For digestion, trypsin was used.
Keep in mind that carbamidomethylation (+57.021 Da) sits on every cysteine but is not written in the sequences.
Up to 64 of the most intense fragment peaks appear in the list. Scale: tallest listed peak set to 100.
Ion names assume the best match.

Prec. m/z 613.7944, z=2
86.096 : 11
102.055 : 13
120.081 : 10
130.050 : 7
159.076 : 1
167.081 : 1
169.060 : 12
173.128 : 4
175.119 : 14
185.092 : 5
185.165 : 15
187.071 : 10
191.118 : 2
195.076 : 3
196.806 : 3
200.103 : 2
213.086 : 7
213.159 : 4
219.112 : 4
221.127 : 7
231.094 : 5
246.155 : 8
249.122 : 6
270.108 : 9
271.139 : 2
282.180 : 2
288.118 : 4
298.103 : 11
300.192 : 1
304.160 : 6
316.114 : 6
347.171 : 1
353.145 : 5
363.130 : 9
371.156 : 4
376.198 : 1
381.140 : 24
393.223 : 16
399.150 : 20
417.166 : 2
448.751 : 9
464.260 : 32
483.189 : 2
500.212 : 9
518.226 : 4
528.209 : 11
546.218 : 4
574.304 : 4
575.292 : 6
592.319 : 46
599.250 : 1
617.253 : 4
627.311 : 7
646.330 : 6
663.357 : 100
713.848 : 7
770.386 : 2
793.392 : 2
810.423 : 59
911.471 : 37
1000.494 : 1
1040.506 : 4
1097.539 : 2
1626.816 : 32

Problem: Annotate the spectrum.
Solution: y1 +R 175.119; y2 +A 246.155; y3 +F 393.223; y4 +A 464.260; y5 +Q 592.319; y6 +A 663.357; y7 +F 810.423; y8 +T 911.471; y9 +E 1040.506; y10 +G 1097.539; b2 +EG 187.071; b3 +E 316.114; y3-NH3 376.198; y5-NH3 575.292; y6-NH3 646.330; y7-NH3 793.392; b2-H2O 169.060; b3-H2O 298.103; b4-H2O 399.150; b5-H2O 546.218; b6-H2O 617.253; a1 102.055; a2 159.076; a3 288.118; internal FA-CO 191.118; internal AQ 200.103; internal FA 219.112; internal TF-CO 221.127; internal TF 249.122; internal AQA 271.139; internal FAQ 347.171; F immonium 120.081

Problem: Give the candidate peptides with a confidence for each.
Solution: EGETFAQAFAR
Match probability: 99%
Also possible: none close